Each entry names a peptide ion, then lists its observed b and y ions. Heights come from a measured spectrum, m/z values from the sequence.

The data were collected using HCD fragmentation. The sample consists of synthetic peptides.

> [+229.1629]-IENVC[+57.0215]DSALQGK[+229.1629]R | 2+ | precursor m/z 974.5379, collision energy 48
(175.119; 74) [y1]
(343.254; 98) [b1]
(472.297; 100) [b2]
(494.809; 6) [y7^2]
(532.377; 10) [y2]
(586.340; 74) [b3]
(589.398; 13) [y3]
(685.408; 18) [b4]
(717.457; 9) [y4]
(830.541; 4) [y5]
(845.439; 7) [b5]
(901.578; 6) [y6]
(960.466; 22) [b6]
(988.610; 34) [y7]
(1047.498; 9) [b7]
(1118.535; 5) [b8]
(1263.668; 4) [y9]

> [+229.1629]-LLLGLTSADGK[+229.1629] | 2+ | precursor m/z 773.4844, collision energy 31
(343.254; 52) [b1]
(376.276; 5) [y1]
(433.297; 100) [y2]
(456.338; 54) [b2]
(548.324; 11) [y3]
(569.422; 54) [b3]
(619.361; 11) [y4]
(626.444; 23) [b4]
(706.393; 21) [y5]
(739.528; 29) [b5]
(807.441; 40) [y6]
(840.576; 15) [b6]
(920.525; 12) [y7]
(927.608; 8) [b7]
(977.547; 57) [y8]
(998.645; 4) [b8]
(1090.631; 39) [y9]
(1113.672; 64) [b9]
(1170.693; 3) [b10]
(1203.715; 32) [y10]

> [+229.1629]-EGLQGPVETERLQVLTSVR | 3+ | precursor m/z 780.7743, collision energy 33
(175.119; 100) [y1]
(274.187; 9) [y2]
(359.213; 38) [b1]
(361.219; 12) [y3]
(416.234; 38) [b2]
(462.267; 16) [y4]
(529.318; 56) [b3]
(536.335; 22) [y9^2]
(575.351; 25) [y5]
(600.857; 3) [y10^2]
(651.380; 31) [y11^2]
(657.377; 56) [b4]
(674.420; 22) [y6]
(713.380; 19) [b11^2]
(714.398; 88) [b5]
(715.902; 3) [y12^2]
(769.922; 6) [b12^2]
(802.478; 28) [y7]
(811.451; 6) [b6]
(813.962; 12) [y14^2]
(833.952; 41) [b13^2]
(842.473; 22) [y15^2]
(883.486; 25) [b14^2]
(906.502; 9) [y16^2]
(910.520; 22) [b7]
(915.562; 34) [y8]
(940.028; 12) [b15^2]
(963.044; 6) [y17^2]
(990.552; 12) [b16^2]
(991.555; 38) [y18^2]
(1034.068; 12) [b17^2]
(1039.562; 22) [b8]
(1083.602; 19) [b18^2]
(1140.610; 6) [b9]
(1269.652; 6) [b10]
(1666.896; 9) [b13]

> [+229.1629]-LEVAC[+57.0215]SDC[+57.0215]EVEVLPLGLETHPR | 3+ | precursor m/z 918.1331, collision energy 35
(175.119; 6) [y1]
(272.172; 13) [y2]
(343.254; 12) [b1]
(409.231; 4) [y3]
(461.759; 2) [y8^2]
(472.297; 16) [b2]
(510.278; 22) [y4]
(571.365; 27) [b3]
(639.321; 6) [y5]
(642.402; 42) [b4]
(752.405; 4) [y6]
(802.433; 28) [b5]
(809.426; 19) [y7]
(889.465; 11) [b6]
(922.510; 9) [y8]
(1004.492; 40) [b7]
(1019.563; 100) [y9]
(1132.647; 21) [y10]
(1164.523; 9) [b8]
(1231.716; 12) [y11]
(1293.565; 29) [b9]
(1360.758; 12) [y12]
(1392.634; 6) [b10]
(1459.827; 3) [y13]
(1521.676; 9) [b11]
(1620.745; 3) [b12]

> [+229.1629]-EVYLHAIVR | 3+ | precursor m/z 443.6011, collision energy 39
(175.119; 41) [y1]
(274.187; 11) [y2]
(298.187; 36) [y5^2]
(359.213; 45) [b1]
(387.271; 31) [y3]
(436.247; 12) [b5^2]
(471.766; 4) [b6^2]
(595.367; 41) [y5]
(621.345; 100) [b3]
(708.452; 7) [y6]
(734.429; 39) [b4]
(871.515; 3) [y7]

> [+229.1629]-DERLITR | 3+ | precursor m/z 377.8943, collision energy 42
(175.119; 99) [y1]
(276.167; 58) [y2]
(315.674; 43) [b3^2]
(329.722; 18) [y5^2]
(345.197; 100) [b1]
(389.251; 58) [y3]
(394.243; 48) [y6^2]
(428.758; 3) [b5^2]
(474.240; 29) [b2]
(502.335; 54) [y4]

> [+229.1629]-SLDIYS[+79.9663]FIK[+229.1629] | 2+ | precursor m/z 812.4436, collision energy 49
(317.202; 32) [b1]
(376.276; 30) [y1]
(430.286; 14) [b2]
(489.360; 9) [y2]
(545.313; 100) [b3]
(636.428; 3) [y3]
(658.397; 11) [b4]
(821.461; 4) [b5]

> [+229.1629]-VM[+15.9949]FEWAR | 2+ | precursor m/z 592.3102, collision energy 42
(175.119; 100) [y1]
(246.156; 12) [y2]
(329.239; 38) [b1]
(432.235; 46) [y3]
(476.274; 12) [b2]
(561.278; 5) [y4]
(623.342; 6) [b3]
(708.346; 13) [y5]
(752.385; 13) [b4]

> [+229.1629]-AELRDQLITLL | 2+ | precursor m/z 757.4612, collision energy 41
(132.102; 7) [y1]
(245.186; 26) [y2]
(301.207; 25) [b1]
(407.735; 100) [b5^2]
(430.250; 56) [b2]
(471.764; 88) [b6^2]
(528.306; 86) [b7^2]
(543.334; 34) [b3]
(584.848; 77) [b8^2]
(635.372; 69) [b9^2]
(691.914; 19) [b10^2]
(699.435; 4) [b4]
(814.462; 27) [b5]
(942.521; 15) [b6]
(971.588; 7) [y8]
(1055.605; 24) [b7]
(1084.672; 27) [y9]
(1168.689; 9) [b8]
(1213.715; 7) [y10]
(1269.736; 8) [b9]

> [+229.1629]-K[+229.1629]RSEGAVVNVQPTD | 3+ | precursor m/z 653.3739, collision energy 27
(235.092; 7) [y2]
(332.145; 68) [y3]
(460.204; 2) [y4]
(593.869; 3) [b7^2]
(643.403; 5) [b8^2]
(700.425; 19) [b9^2]
(749.959; 24) [b10^2]
(813.988; 100) [b11^2]

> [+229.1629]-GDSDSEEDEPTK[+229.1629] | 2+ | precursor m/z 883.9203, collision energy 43
(287.192; 20) [b1]
(376.276; 52) [y1]
(402.219; 75) [b2]
(477.323; 16) [y2]
(489.251; 8) [b3]
(574.376; 98) [y3]
(604.278; 100) [b4]
(691.310; 21) [b5]
(703.419; 27) [y4]
(820.352; 30) [b6]
(949.395; 17) [b7]
(1064.422; 77) [b8]
(1193.464; 17) [b9]

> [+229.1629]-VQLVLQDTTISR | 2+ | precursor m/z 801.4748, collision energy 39
(175.119; 41) [y1]
(262.151; 7) [y2]
(329.239; 63) [b1]
(375.235; 5) [y3]
(457.297; 77) [b2]
(476.283; 8) [y4]
(570.381; 56) [b3]
(577.330; 100) [y5]
(669.450; 73) [b4]
(692.357; 9) [y6]
(782.534; 32) [b5]
(820.416; 11) [y7]
(910.592; 15) [b6]
(933.500; 26) [y8]
(1025.619; 24) [b7]
(1032.568; 23) [y9]
(1126.667; 9) [b8]
(1145.652; 21) [y10]
(1227.715; 6) [b9]
(1273.711; 33) [y11]
(1427.831; 6) [b11]

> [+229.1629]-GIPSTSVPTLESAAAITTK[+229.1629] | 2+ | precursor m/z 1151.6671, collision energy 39
(287.192; 63) [b1]
(376.276; 26) [y1]
(400.276; 100) [b2]
(477.323; 22) [y2]
(497.328; 2) [b3]
(578.371; 38) [y3]
(584.361; 9) [b4]
(685.408; 11) [b5]
(691.455; 17) [y4]
(762.492; 15) [y5]
(772.440; 35) [b6]
(833.529; 11) [y6]
(871.509; 33) [b7]
(904.567; 5) [y7]
(991.599; 9) [y8]
(1069.609; 3) [b9]
(1120.641; 6) [y9]
(1182.693; 2) [b10]
(1233.725; 3) [y10]
(1311.736; 2) [b11]
(1334.773; 1) [y11]
(1398.768; 1) [b12]
(1431.826; 21) [y12]
(1469.805; 1) [b13]
(1530.894; 1) [y13]
(1540.842; 1) [b14]
(1611.879; 1) [b15]
(1617.926; 1) [y14]
(1903.059; 1) [y17]

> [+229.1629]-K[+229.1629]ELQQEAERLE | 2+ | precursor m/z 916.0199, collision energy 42
(148.060; 13) [y1]
(261.145; 18) [y2]
(417.246; 80) [y3]
(543.340; 82) [b5^2]
(546.288; 15) [y4]
(587.428; 65) [b1]
(607.861; 100) [b6^2]
(617.325; 76) [y5]
(643.379; 39) [b7^2]
(707.901; 41) [b8^2]
(716.471; 51) [b2]
(746.368; 18) [y6]
(785.951; 20) [b9^2]
(829.555; 25) [b3]
(874.427; 9) [y7]
(957.613; 31) [b4]
(1002.485; 14) [y8]
(1085.672; 21) [b5]
(1115.569; 38) [y9]
(1214.714; 18) [b6]
(1244.612; 20) [y10]
(1414.794; 13) [b8]